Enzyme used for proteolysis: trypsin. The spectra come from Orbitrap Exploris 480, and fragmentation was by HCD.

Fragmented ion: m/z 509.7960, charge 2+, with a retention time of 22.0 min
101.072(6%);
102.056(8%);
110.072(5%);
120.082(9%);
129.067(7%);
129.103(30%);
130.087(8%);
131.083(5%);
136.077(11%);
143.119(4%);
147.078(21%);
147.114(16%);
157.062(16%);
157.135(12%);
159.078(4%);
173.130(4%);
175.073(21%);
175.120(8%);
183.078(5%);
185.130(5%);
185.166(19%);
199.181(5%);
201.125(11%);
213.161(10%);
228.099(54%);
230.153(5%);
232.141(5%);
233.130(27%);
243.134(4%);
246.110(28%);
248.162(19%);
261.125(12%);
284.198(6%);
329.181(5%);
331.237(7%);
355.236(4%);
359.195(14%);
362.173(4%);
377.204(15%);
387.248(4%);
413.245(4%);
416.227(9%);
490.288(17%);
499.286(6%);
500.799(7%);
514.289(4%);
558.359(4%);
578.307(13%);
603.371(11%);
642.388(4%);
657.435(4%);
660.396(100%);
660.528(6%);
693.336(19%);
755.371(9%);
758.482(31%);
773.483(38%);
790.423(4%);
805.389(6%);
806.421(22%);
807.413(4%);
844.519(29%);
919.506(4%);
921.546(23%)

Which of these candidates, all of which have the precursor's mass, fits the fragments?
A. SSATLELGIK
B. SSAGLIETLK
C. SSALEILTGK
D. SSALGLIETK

Answer: D

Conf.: 99%
Marked peaks: immonium E = 102.06, y1-H2O+ = 129.10, y1-NH3+ = 130.09, int(SA-CO) = 131.08, a2+ = 147.08, y1+ = 147.11, b2-H2O+ = 157.06, int(AL-CO) = 157.14, int(SA) = 159.08, b2+ = 175.07, int(AL) = 185.13, b3-H2O+ = 228.10, y2-H2O+ = 230.15, int(IE) = 243.13, b3+ = 246.11, y2+ = 248.16, int(LGL) = 284.20, int(SALG) = 329.18, int(ALGL) = 355.24, b4+ = 359.20, y3+ = 377.20, y7++ = 387.25, int(GLIE) = 413.25, y4+ = 490.29, y5+ = 603.37, b7+ = 642.39, y6+ = 660.40, y7+ = 773.48, y8+ = 844.52